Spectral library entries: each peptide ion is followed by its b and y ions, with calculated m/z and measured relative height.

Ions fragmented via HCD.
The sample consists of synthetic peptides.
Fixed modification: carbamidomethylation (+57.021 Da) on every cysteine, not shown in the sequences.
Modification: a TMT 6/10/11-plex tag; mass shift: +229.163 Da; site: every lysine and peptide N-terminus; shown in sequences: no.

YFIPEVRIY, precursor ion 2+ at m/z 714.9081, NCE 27
182.081/2 y1
295.165/3 y2
393.234/22 b1
451.266/2 y3
540.302/22 b2
550.335/100 y4
567.829/47 b7²⁺
624.371/19 b8²⁺
653.386/55 b3
679.377/1 y5
776.430/35 y6
879.481/74 b5
889.514/9 y7
978.550/5 b6
1036.583/19 y8

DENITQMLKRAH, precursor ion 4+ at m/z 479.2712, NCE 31
156.077/67 y1
345.197/10 b1
370.740/3 y4²⁺
405.239/4 y8³⁺
427.282/12 y5²⁺
474.240/20 b2
492.802/35 y6²⁺
556.832/71 y7²⁺
563.324/3 b10³⁺
587.003/100 b11³⁺
588.283/73 b3
607.355/80 y8²⁺
663.898/4 y9²⁺
701.367/18 b4
802.414/6 b5

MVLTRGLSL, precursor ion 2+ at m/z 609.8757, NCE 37
132.102/25 y1
219.134/100 y2
361.211/100 b1
415.760/88 b5²⁺
444.270/25 b6²⁺
460.279/88 b2
500.812/25 b7²⁺
544.328/62 b8²⁺
545.341/12 y5
573.363/100 b3
646.388/38 y6
674.411/62 b4
759.472/50 y7
858.541/75 y8

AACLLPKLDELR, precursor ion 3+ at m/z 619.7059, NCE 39
175.119/55 y1
266.640/5 y4²⁺
288.203/100 y2
301.207/23 b1
323.182/2 y5²⁺
372.244/20 b2
417.246/58 y3
532.275/58 b3
550.337/30 y7²⁺
606.879/28 y8²⁺
645.357/56 y5
663.421/12 y9²⁺
720.936/63 b9²⁺
743.437/9 y10²⁺
758.443/30 b5
778.955/13 y11²⁺
785.457/46 b10²⁺
841.999/11 b11²⁺
1002.615/2 y6
1099.667/18 y7
1212.754/4 y8
1325.838/2 y9

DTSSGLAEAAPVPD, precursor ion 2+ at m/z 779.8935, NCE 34
231.098/100 y2
330.166/2 y3
345.197/2 b1
427.219/3 y4
446.245/2 b2
498.256/1 y5
533.277/3 b3
620.309/4 b4
677.330/10 b5
790.414/24 b6
861.452/15 b7
990.494/22 b8
1061.531/26 b9
1132.568/34 b10
1229.621/3 b11
1328.690/8 b12

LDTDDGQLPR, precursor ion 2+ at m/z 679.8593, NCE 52
175.119/96 y1
272.172/96 y2
343.254/48 b1
385.256/11 y3
458.281/100 b2
513.314/2 y4
559.329/22 b3
570.336/78 y5
674.356/59 b4
685.363/15 y6
789.383/46 b5
846.404/15 b6
901.437/4 y8
974.463/4 b7

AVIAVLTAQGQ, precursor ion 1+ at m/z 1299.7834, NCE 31
301.207/13 b1
332.156/2 y3
400.276/35 b2
403.194/1 y4
504.241/2 y5
513.360/45 b3
584.397/90 b4
617.325/2 y6
683.465/100 b5
796.549/60 b6
897.597/32 b7
968.634/7 b8
1096.693/10 b9
1153.714/5 b10

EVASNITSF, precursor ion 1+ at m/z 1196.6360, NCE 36
253.118/1 y2
359.213/86 b1
458.281/65 b2
529.318/58 b3
616.350/51 b4
730.393/100 b5
843.477/24 b6
944.525/7 b7
1031.557/2 b8

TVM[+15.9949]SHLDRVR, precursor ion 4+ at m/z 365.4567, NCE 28
137.597/1 y2²⁺
175.119/17 y1
215.648/18 y3²⁺
265.824/27 y6³⁺
273.161/7 y4²⁺
274.187/6 y2
294.835/12 y7³⁺
329.703/54 y5²⁺
331.218/62 b1
343.847/3 y8³⁺
395.880/4 b8³⁺
398.233/71 y6²⁺
401.210/2 b5²⁺
430.288/98 y3
441.749/100 y7²⁺
515.267/15 y8²⁺
545.315/7 y4
564.801/3 y9²⁺
577.322/6 b3
658.399/2 y5
664.354/3 b4

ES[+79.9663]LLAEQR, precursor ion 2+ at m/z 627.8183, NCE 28
175.119/37 y1
303.178/100 y2
359.213/24 b1
432.220/10 y3
503.257/21 y4
526.211/10 b2
616.341/15 y5
729.425/32 y6
752.379/21 b4
823.416/11 b5
952.459/18 b6

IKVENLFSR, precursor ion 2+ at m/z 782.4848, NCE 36
175.119/91 y1
262.151/15 y2
343.254/49 b1
409.219/15 y3
464.815/17 b4²⁺
521.837/86 b5²⁺
578.379/100 b6²⁺
611.361/28 y8²⁺
636.346/89 y5
651.913/65 b7²⁺
695.429/51 b8²⁺
700.512/43 b2
765.389/16 y6
799.581/25 b3
864.457/32 y7
928.623/43 b4
1042.666/32 b5
1155.750/30 b6
1221.715/58 y8
1302.819/23 b7

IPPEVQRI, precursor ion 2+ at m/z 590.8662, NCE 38
288.203/3 y2
343.254/79 b1
371.216/6 y6²⁺
416.262/3 y3
419.743/12 y7²⁺
440.307/3 b2
515.330/13 y4
525.319/4 b7²⁺
644.373/3 y5
666.402/18 b4
741.425/14 y6
765.471/6 b5
838.478/100 y7
893.529/2 b6

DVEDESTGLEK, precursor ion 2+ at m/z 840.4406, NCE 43
345.197/100 b1
376.276/36 y1
444.266/19 b2
505.318/14 y2
573.308/16 b3
618.402/4 y3
675.424/8 y4
688.335/39 b4
776.472/4 y5
817.378/11 b5
863.504/4 y6
904.410/6 b6
992.546/3 y7
1005.457/2 b7
1062.479/6 b8
1107.573/2 y8
1175.563/2 b9

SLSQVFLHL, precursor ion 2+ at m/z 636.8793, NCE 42
269.161/58 y2
317.202/12 b1
382.245/4 y3
430.286/17 b2
517.318/21 b3
529.313/1 y4
645.377/100 b4
744.445/86 b5
891.514/43 b6
1004.598/7 b7